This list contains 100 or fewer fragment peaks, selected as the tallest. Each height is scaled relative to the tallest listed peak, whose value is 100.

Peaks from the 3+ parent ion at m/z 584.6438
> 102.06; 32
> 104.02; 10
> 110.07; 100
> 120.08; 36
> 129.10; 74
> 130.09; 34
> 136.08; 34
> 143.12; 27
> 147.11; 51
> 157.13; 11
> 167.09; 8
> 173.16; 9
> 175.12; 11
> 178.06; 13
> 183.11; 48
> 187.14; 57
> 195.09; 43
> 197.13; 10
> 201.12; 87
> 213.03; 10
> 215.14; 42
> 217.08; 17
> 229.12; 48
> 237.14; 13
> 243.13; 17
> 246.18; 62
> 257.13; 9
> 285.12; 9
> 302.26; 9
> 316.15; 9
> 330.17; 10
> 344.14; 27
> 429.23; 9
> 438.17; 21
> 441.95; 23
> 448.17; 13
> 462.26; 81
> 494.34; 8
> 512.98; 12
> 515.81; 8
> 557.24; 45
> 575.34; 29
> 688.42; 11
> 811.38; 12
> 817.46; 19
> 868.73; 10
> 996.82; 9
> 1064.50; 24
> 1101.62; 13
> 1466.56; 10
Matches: no confident match
Neutral mass: 1750.910 Da

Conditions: The sample is from Bacillus subtilis subsp. subtilis str. 168. The sample: strain: 168. The digest was prepared with trypsin. Instrument for these spectra: Q Exactive.